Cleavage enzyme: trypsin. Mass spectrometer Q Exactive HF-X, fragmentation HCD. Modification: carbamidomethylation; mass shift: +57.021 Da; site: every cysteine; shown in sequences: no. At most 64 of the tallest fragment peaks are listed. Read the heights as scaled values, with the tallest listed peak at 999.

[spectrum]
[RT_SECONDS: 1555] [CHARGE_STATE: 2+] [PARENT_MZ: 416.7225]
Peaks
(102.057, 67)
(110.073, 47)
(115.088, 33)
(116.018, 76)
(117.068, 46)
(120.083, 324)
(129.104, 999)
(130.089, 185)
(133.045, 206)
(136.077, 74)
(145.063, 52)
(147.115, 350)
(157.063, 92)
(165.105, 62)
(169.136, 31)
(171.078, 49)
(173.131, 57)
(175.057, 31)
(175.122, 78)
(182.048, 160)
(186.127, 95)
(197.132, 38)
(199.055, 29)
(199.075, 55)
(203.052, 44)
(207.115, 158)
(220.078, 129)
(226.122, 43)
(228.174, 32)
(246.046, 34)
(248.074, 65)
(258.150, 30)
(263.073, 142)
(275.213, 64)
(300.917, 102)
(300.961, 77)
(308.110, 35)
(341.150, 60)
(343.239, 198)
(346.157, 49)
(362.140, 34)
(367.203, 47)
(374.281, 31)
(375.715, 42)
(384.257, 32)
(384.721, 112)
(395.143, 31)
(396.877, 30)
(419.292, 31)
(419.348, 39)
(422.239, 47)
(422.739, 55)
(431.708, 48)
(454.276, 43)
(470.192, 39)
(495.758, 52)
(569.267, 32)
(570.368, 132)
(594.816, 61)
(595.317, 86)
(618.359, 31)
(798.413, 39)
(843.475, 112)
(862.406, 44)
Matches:
1) DM(ox)VQPVK | 0.90
Precursor error: +17.3 ppm | Taxon: Brochothrix thermosphacta | Stretches of unproven order: D1-M2, P5-V6
What each peak is: y(1)-H2O = 129.104, y(1)-NH3 = 130.089, y(1) = 147.115, b(2)-CH4SO = 199.075, y(2)-H2O = 228.174, b(2) = 263.073, y(3) = 343.239, b(3) = 362.140, p-CH4SO(2+) = 384.721, y(4)-NH3 = 454.276, y(5) = 570.368